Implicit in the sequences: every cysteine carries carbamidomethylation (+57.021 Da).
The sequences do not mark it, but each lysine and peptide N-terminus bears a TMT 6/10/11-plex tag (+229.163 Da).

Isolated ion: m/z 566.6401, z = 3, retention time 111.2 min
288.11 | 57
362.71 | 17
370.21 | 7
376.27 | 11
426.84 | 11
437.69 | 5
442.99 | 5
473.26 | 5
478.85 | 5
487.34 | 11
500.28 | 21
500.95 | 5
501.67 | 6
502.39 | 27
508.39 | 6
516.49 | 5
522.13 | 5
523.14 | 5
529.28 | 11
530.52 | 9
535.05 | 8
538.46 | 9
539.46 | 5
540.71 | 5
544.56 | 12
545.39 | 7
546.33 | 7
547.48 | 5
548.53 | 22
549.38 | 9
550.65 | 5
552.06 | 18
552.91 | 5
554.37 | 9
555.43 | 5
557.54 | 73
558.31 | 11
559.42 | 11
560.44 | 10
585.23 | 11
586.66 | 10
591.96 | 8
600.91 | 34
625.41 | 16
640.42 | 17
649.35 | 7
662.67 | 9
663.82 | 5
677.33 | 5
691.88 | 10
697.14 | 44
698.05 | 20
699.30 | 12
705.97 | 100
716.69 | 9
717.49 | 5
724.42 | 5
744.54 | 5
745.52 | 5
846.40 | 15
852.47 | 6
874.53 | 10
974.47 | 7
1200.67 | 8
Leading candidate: APLNVQFNSPLPGD 99%
Theoretical neutral mass: 1696.8987 Da | Source protein: Filamin-B (FLNB, O75369) | Position in protein: 878-891 | Observed mass: 1696.898 Da | Cleavage: one end was not made by the enzyme
Identified fragments:
288.11 | 57 y(3)
362.71 | 17 b(5)^2
370.21 | 7 a(2)
376.27 | 11 none
426.84 | 11 b(6)^2
437.69 | 5 none
442.99 | 5 none
473.26 | 5 none
478.85 | 5 none
487.34 | 11 none
500.28 | 21 b(7)^2
500.95 | 5 none
501.67 | 6 none
502.39 | 27 none
508.39 | 6 none
516.49 | 5 none
522.13 | 5 none
523.14 | 5 none
529.28 | 11 none
530.52 | 9 none
535.05 | 8 none
538.46 | 9 none
539.46 | 5 none
540.71 | 5 none
544.56 | 12 none
545.39 | 7 none
546.33 | 7 none
547.48 | 5 none
548.53 | 22 b(8)-18^2
549.38 | 9 none
550.65 | 5 none
552.06 | 18 none
552.91 | 5 none
554.37 | 9 none
555.43 | 5 none
557.54 | 73 b(8)^2
558.31 | 11 none
559.42 | 11 none
560.44 | 10 none
585.23 | 11 y(6)
586.66 | 10 none
591.96 | 8 b(9)-18^2
600.91 | 34 b(9)^2
625.41 | 16 b(4)
640.42 | 17 b(10)-18^2
649.35 | 7 b(10)^2
662.67 | 9 none
663.82 | 5 none
677.33 | 5 none
691.88 | 10 none
697.14 | 44 b(11)-18^2
698.05 | 20 none
699.30 | 12 none
705.97 | 100 b(11)^2
716.69 | 9 none
717.49 | 5 none
724.42 | 5 b(5)
744.54 | 5 none
745.52 | 5 b(12)-18^2
846.40 | 15 y(8)
852.47 | 6 b(6)
874.53 | 10 none
974.47 | 7 y(9)
1200.67 | 8 b(9)

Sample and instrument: Sample: Homo sapiens. Experimental condition: fraction: 17. Digestion protease: trypsin. Peptides were fragmented with CID and the spectra were recorded on Orbitrap Fusion Lumos. The fragment scans are low resolution (about ±0.5 m/z).